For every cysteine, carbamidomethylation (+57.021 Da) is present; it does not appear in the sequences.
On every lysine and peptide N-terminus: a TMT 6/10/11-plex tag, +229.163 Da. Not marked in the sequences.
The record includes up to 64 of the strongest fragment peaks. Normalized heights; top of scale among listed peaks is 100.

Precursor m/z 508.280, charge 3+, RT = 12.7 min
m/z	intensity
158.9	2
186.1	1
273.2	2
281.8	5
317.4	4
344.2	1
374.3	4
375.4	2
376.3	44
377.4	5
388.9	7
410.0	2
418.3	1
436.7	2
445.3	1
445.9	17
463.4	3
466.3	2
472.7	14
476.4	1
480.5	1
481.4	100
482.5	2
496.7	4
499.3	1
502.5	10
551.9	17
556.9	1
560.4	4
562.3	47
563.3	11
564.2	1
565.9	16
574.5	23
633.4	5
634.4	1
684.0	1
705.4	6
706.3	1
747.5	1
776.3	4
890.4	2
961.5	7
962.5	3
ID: SGTTEANAWK - almost certain, 99%
Modifications: only the fixed ones
Elemental formula: C61[13C]8H109N15[15N]2O21
Theoretical neutral mass: 1521.8193 Da
Explained intensity: 80%
Bond coverage: 5 of 9
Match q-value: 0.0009
From protein: Streptavidin (P22629)
Location: 136-145
Peptide ends: one end was not made by the enzyme
Identified fragments:
y2++	281.8
y1	376.3
y1 iso1	377.4
b6++	388.9
b7++	445.9
b8-H2O++ or b8-NH3++	472.7
b8++	481.4
precursor-H2O+++	502.5
y2	562.3
y2 iso1	563.3
b9++	574.5
y3	633.4
y3 iso1	634.4
b5	705.4
b5 iso1	706.3
b6	776.3
b8	961.5
b8 iso1	962.5

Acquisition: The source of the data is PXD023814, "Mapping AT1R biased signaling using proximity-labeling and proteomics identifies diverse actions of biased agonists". Organism of origin: Homo sapiens. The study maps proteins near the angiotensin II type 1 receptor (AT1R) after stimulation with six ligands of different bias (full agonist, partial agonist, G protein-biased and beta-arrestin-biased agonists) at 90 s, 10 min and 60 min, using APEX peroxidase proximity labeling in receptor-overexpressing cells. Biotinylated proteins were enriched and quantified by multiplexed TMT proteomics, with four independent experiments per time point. Recorded for this sample: material: cells (streptavidin-enriched proximity-labeled proteins); genotype: doxycycline-inducible AT1R-APEX overexpression; extract: biotin-streptavidin enrichment; method: TMT multiplexed labeling, Orbitrap. The proteins underwent trypsin digestion. Peptides were fragmented with CID. Fragment masses are of low resolution, good to about 0.5 m/z.